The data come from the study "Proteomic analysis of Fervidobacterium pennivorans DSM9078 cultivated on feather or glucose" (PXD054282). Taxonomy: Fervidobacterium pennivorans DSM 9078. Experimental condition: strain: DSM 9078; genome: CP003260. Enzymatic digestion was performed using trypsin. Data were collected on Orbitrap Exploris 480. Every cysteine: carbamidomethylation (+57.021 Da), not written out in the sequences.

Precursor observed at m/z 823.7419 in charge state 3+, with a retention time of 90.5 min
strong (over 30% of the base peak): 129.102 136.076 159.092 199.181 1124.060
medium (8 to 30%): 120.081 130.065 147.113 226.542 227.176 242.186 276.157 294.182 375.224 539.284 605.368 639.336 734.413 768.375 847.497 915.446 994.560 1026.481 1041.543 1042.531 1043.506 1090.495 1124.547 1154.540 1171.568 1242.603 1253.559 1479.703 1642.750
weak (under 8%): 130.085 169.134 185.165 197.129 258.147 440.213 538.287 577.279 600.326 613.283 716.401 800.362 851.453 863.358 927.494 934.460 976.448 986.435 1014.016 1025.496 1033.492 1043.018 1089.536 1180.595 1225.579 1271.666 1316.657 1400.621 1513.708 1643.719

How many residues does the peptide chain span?
A total of 20 residues.

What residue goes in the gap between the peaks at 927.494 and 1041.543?
The peaks are 114.049 apart, matching asparagine (N) with residue mass 114.043.

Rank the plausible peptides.
1. IKPVENVM[Oxidation]NWAQQFETYVEK	0.99

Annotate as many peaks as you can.
  147.11 y1+
  276.16 y2+
  375.22 y3+
  538.29 y4+
  639.34 y5+
  768.38 y6+
  915.45 y7+
  1043.51 y8+
  1171.57 y9+
  1242.60 y10+
  242.19 b2+
  927.49 b8+
  1041.54 b9+
  129.10 y1-H2O+
  130.09 y1-NH3+
  258.15 y2-H2O+
  1025.50 y8-H2O+
  1026.48 y8-NH3+
  1154.54 y9-NH3+
  577.28 y9-H2O++
  1225.58 y10-NH3+
  613.28 y10-NH3++
  440.21 internal PVEN
  539.28 internal PVENV
  120.08 imm(F)
  136.08 imm(Y)
  159.09 imm(W)

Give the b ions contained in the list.
b2, b8 and b9.

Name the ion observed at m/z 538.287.
m/z 538.287 is y4+: the last 4 residues (YVEK), charge 1+.